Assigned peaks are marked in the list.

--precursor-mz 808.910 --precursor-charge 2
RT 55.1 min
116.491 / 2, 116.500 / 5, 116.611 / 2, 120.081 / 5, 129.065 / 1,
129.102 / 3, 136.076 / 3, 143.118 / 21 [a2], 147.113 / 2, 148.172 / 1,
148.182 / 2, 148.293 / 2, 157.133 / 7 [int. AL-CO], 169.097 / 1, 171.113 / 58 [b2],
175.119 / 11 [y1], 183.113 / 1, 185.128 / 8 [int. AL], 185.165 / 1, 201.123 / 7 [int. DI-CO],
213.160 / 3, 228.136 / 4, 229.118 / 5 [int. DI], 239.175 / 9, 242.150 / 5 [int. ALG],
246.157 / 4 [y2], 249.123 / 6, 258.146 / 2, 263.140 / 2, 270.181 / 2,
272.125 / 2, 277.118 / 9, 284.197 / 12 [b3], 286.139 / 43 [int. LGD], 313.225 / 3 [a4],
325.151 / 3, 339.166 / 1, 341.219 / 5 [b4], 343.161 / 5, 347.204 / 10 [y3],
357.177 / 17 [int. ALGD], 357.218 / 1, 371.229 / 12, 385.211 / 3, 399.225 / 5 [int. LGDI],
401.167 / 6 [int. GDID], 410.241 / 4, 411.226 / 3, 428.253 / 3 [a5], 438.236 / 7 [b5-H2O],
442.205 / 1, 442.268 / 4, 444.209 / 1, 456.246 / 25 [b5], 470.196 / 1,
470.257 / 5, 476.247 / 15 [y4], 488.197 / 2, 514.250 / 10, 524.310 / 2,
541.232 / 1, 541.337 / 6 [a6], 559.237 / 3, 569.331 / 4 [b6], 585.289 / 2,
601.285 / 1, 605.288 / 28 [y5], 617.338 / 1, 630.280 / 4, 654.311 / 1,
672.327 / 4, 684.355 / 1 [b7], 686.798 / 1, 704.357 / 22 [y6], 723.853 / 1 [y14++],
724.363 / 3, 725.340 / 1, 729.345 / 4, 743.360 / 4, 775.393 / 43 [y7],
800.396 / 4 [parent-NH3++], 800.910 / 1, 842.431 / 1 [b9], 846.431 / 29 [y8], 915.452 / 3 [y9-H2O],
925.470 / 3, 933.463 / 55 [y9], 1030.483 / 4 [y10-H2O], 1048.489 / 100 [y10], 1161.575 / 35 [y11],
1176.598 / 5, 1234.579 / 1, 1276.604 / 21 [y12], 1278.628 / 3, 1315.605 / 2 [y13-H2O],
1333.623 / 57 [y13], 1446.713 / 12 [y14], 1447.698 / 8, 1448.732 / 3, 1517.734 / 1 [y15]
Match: VALGDIDSAAVEETAR (prob. 99%)
Molecular formula: C67H113N19O27 | Theoretical neutral mass: 1615.8053 Da | Bond coverage: 15 of 15 | Protein: Short-chain dehydrogenase/reductase SDR (Pden_3419, A1B7J6) | Residues: 34-49 | Taxon: Paracoccus denitrificans | Observed mass: 1615.805 Da | Order not shown by the fragments: none

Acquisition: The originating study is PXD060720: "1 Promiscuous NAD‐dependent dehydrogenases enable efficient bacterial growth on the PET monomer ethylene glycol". Origin (species): Paracoccus denitrificans SD1. Sample conditions: material: cells. The proteins had been digested by trypsin. The peptide ions were fragmented by HCD; the mass spectrometer was Orbitrap Exploris 480.